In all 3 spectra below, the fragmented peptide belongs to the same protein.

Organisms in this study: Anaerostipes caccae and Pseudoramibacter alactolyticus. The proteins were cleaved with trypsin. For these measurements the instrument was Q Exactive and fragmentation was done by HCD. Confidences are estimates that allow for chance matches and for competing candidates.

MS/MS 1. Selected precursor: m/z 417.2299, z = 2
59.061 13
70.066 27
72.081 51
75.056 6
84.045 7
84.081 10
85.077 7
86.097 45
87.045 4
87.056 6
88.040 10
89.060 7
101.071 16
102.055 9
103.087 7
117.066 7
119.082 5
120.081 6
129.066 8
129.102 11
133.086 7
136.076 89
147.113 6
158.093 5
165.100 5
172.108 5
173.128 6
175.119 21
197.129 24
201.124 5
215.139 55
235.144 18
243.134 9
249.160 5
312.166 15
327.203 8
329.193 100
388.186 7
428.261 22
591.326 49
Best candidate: EIYVPGR
Conf.: 95%
Fragment assignments: 175.119 is y1 +R; 329.193 is y3 +PG; 428.261 is y4 +V; 591.326 is y5 +Y; 243.134 is b2 +EI; 158.093 is y1-NH3; 312.166 is y3-NH3; 388.186 is b3-H2O; 102.055 is a1; 215.139 is a2; 197.129 is internal-VP; 70.066 is Imm-P; 72.081 is Imm-V; 84.045 is Imm-E-H2O; 86.097 is Imm-L/I; 136.076 is Imm-Y

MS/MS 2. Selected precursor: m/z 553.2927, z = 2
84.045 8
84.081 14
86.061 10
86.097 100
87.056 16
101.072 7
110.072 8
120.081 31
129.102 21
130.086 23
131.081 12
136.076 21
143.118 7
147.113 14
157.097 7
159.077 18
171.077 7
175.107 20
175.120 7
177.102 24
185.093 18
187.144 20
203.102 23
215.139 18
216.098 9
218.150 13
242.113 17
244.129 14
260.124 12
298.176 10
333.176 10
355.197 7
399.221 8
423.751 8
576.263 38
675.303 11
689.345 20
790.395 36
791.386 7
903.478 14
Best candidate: TTITIGADDAK
Conf.: 99%
Fragment assignments: 147.113 is y1 +K; 218.150 is y2 +A; 333.176 is y3 +D; 260.124 is y5++ +AD; 576.263 is y6 +G; 689.345 is y7 +I; 790.395 is y8 +T; 903.478 is y9 +I; 203.102 is b2 +TT; 129.102 is y1-H2O; 130.086 is y1-NH3; 185.093 is b2-H2O; 298.176 is b3-H2O; 399.221 is b4-H2O; 175.107 is a2; 187.144 is internal-TI-CO; 215.139 is internal-TI; 84.081 is Imm-K-NH3; 86.097 is Imm-L/I

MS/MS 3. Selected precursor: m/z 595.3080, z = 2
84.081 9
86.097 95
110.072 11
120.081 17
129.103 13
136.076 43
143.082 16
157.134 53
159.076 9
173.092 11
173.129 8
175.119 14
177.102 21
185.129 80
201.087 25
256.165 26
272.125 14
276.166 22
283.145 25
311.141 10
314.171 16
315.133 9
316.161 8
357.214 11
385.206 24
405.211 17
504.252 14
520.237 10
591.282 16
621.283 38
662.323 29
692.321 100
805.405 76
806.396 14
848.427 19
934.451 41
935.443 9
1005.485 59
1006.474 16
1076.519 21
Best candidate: LAAELATDETR
Conf.: 99%
Fragment assignments: 175.119 is y1 +R; 276.166 is y2 +T; 405.211 is y3 +E; 520.237 is y4 +D; 621.283 is y5 +T; 311.141 is y5++; 692.321 is y6 +A; 805.405 is y7 +L; 934.451 is y8 +E; 1005.485 is y9 +A; 1076.519 is y10 +A; 185.129 is b2 +LA; 256.165 is b3 +A; 385.206 is b4 +E; 157.134 is a2; 357.214 is a4; 143.082 is internal-AA; 173.092 is internal-AT; 201.087 is internal-AE; 272.125 is internal-AAE; 314.171 is internal-AEL; 86.097 is Imm-L/I

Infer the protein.
Leucine--tRNA ligase (leuS, B0MC69, Anaerostipes caccae).

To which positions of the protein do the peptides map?
LAAELATDETR (268-278), TTITIGADDAK (761-771), EIYVPGR (793-799).

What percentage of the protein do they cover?
4% coverage, from 29 of 806 residues.